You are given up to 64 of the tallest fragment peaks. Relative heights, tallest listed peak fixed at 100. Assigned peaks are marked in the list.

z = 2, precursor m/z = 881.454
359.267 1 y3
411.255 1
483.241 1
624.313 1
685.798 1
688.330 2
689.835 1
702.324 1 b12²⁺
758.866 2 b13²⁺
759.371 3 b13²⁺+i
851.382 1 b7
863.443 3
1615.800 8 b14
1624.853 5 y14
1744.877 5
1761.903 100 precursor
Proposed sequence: HGQWLNDLTNSHLVK
P(correct): 90%
Calculated mass: 1760.8958 Da | Matched intensity: 88% | Cleavages seen: 5 of 14 | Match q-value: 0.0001 | Protein match: Vacuolar transporter chaperone complex subunit 2 (VTC2, P43585) | Protein positions: 501-515 | Species: Saccharomyces cerevisiae | Order not shown by the fragments: G2-D7, L8-H12

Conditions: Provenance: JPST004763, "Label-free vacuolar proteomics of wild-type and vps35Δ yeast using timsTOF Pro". Organism of origin: Saccharomyces cerevisiae. Vacuoles were isolated from wild-type and vps35 deletion Saccharomyces cerevisiae grown to stationary phase and analysed by label-free proteomics. The aim was to identify retromer cargoes that accumulate in vacuoles when the retromer subunit Vps35 is missing. Experimental condition: strain: BY4741; material: isolated vacuoles; genotype: vps35 deletion; time: stationary phase. Digestion protease: trypsin. Spectrometer: timsTOF Pro.